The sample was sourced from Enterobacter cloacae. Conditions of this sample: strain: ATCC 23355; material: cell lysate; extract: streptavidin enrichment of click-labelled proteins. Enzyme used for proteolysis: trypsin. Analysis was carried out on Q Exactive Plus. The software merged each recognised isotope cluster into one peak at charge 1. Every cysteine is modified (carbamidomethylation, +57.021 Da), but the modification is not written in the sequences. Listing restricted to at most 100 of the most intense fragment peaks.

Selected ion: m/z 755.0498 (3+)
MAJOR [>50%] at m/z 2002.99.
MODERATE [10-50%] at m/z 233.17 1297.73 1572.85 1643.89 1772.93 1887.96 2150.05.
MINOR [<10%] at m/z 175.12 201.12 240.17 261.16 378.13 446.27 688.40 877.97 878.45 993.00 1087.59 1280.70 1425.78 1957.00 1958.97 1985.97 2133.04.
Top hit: LFN(+0.98)DEAFQPLRNELETVAR
Confidence in the match: 0.95
Modified residues: deamidation on N3; Elemental formula: C100H155N27O33; Mass error: -0.2 ppm; Matched intensity: 98%; Backbone bonds with an ion: 12 of 18; Observed mass: 2262.128 Da; Residues the ladder does not order: P9-L10, R11-E13, L14-E15, T16-A18
Marked peaks: 2002.99 = y17, 1772.93 = y15, 2150.05 = y18, 233.17 = a2, 1887.96 = y16, 1643.89 = y14, 1297.73 = y11, 1572.85 = y13, 1985.97 = y17-NH3, 1425.78 = y12, 261.16 = b2, 175.12 = y1, 1280.70 = y11-NH3, 2133.04 = y18-NH3, 446.27 = y4, 378.13 = int(FN(+0.98)D), 688.40 = y6, 878.45 = y15-NH3^2, 877.97 = y15-H2O^2, 1087.59 = y9, 993.00 = y17-H2O^2, 201.12 = int(TV)